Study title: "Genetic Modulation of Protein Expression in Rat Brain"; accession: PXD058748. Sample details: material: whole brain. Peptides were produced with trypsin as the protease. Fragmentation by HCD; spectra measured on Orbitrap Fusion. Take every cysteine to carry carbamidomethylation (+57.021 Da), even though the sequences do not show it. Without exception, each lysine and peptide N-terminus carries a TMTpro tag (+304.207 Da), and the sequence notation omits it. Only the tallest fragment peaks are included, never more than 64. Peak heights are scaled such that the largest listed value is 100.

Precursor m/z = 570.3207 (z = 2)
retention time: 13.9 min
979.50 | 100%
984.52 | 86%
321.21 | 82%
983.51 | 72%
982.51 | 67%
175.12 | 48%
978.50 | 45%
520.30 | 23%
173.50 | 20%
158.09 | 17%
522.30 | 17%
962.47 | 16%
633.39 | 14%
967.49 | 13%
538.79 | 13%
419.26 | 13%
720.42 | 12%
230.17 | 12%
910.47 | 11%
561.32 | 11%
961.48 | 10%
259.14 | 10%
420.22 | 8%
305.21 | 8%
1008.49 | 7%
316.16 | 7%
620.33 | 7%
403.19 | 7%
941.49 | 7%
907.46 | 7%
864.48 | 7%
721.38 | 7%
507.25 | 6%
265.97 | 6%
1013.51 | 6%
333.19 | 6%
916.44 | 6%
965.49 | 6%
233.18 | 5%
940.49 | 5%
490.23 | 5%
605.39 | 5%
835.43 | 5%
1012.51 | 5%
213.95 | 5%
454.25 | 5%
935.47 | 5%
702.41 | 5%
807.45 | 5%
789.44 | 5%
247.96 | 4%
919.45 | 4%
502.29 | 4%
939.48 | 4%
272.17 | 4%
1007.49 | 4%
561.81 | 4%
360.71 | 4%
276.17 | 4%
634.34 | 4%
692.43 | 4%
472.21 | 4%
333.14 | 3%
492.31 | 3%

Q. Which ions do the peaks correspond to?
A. 175.12 (y(1)); 520.30 (b(2)); 158.09 (y(1)-NH3); 633.39 (b(3)); 419.26 (b(1)); 720.42 (b(4)); 561.32 (parent-H2O++); 259.14 (y(2)-NH3); 420.22 (y(4)); 305.21 (tag ion); 316.16 (y(3)-NH3); 620.33 (y(6)); 403.19 (y(4)-NH3); 864.48 (b(6)); 721.38 (y(7)); 507.25 (y(5)); 333.19 (y(3)); 490.23 (y(5)-NH3); 605.39 (a(3)); 702.41 (b(4)-H2O); 807.45 (b(5)); 789.44 (b(5)-H2O); 502.29 (b(2)-H2O); 561.81 (parent-NH3++); 276.17 (y(2)); 692.43 (a(4)); 333.14 (internal SSGT); 492.31 (a(2))

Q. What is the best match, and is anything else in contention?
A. NTLSSGTR - near certain

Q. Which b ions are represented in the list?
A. b1, b2, b3, b4, b5 and b6.

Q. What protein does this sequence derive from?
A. Proline rich 36 (Prr36, D3ZUH5), residues 162 to 169.